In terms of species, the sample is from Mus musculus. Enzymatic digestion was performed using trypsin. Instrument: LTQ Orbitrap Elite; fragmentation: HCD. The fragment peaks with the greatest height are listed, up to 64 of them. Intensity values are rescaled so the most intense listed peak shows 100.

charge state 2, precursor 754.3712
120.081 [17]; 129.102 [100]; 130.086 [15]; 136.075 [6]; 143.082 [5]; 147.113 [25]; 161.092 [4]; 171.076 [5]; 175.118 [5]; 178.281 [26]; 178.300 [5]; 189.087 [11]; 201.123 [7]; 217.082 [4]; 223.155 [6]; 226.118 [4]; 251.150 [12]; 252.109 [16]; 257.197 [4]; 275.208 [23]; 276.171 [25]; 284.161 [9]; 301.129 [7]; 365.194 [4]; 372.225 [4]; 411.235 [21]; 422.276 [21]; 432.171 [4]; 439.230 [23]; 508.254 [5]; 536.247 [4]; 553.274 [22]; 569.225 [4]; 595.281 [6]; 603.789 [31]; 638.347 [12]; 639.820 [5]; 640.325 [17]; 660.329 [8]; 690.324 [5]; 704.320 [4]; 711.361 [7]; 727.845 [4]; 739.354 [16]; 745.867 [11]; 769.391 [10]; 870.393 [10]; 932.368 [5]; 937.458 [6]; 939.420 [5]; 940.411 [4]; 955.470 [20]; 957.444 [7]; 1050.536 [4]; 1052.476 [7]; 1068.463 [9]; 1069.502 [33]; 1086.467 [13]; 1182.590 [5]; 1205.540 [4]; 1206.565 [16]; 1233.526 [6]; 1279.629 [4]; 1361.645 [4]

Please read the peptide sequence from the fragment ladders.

Neutral precursor mass: 1506.728 Da, from m/z 754.3712 at charge 2+.

Beginning at water plus a proton (19.018), read the y ions from the C-terminus:
y1 147.113: +128.095 = K
y2 275.208: +128.095 = K
y3 422.276: +147.068 = F
y5 638.347: +216.071 = possibly D + T, or E + S (order not shown)
y6 769.391: +131.044 = M
y7 955.470: +186.079 = W
y9 1206.565: +251.095 = possibly H + N (order not shown)
From the last y ion to the whole peptide (MH+): 301.17 = an unread stretch

b ions in order from the N-terminus, measured from a proton (1.007):
b2 189.087: +188.080 = possibly G + M, or S + T (order not shown)
b4 439.230: +250.143 = possibly H + L/I (order not shown)
b5 553.274: +114.044 = N
b6 739.354: +186.080 = W
b7 870.393: +131.039 = M
b9 1086.467: +216.074 = possibly D + T, or E + S (order not shown)
b10 1233.526: +147.059 = F
Subtracting water and the last b ion from MH+: 256.20 = possibly K + K

The complement of y 1206.565 lies 113.09 from b 189.087: L/I
The complement of y 1206.565 lies 137.05 from b 439.230: H

From these steps alone: [188.080 Da]LHNWM[216.074 Da]FKK. L is written for L/I.

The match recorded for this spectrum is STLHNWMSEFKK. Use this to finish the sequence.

Gap 188.080 -> ST (188.080)
Gap 216.074 -> SE (216.075)
Peptide mass: 1506.729 Da (calculated).

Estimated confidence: 0.99
Peak identities:
129.102,y1-18
603.789,y9(2+)
276.171,internal FK
147.113,y1
275.208,y2
439.230,b4
553.274,b5
422.276,y3
411.235,a4
955.470,y7
120.081,F immonium
252.109,internal HN
1206.565,y9
739.354,b6
130.086,y1-17
1086.467,b9
251.150,internal LH
638.347,y5
189.087,b2
769.391,y6
870.393,b7
1068.463,b9-18
284.161,b3-18
660.329,y10(2+)
301.129,internal NW
711.361,a6
595.281,y9-17(2+)
223.155,internal LH-28
937.458,y7-18
1233.526,b10
171.076,b2-18
939.420,b8-18
161.092,a2
536.247,b5-17
432.171,internal NWM
365.194,internal LHN
569.225,internal HNWM
257.197,y2-18
217.082,internal SE
1205.540,a10